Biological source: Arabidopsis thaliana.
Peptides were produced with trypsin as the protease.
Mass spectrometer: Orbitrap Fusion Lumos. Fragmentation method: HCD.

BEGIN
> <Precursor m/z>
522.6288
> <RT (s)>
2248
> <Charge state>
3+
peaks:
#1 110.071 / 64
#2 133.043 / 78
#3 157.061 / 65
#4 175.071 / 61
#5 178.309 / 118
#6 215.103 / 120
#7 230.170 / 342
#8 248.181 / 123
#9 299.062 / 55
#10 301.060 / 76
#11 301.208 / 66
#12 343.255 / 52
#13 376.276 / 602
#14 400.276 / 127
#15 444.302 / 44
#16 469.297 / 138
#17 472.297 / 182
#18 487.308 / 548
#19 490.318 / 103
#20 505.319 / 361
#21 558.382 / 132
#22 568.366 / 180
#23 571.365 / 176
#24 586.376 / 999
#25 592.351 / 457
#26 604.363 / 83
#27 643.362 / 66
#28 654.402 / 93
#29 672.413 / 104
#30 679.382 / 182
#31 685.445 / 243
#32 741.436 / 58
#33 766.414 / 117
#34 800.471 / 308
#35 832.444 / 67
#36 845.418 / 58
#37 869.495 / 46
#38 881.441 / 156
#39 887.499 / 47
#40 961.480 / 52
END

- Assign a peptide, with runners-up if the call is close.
  [+229.1629]-AVSVVDSSSEK[+229.1629] (prob. 0.90)

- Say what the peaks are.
  376.276: y1 +K[+229.1629]
505.319: y2 +E
592.351: y3 +S
679.382: y4 +S
766.414: y5 +S
881.441: y6 +D
301.208: b1 +[+229.1629]-A
400.276: b2 +V
487.308: b3 +S
586.376: b4 +V
685.445: b5 +V
800.471: b6 +D
887.499: b7 +S
469.297: b3-H2O
568.366: b4-H2O
869.495: b7-H2O
558.382: a4
157.061: int(SS-H2O)
175.071: int(SS)
215.103: int(VD)
230.170: intact tag

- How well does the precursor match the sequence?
  Theoretical m/z 522.6311; mass error -4.4 ppm.

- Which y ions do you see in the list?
  y1, y2, y3, y4, y5 and y6.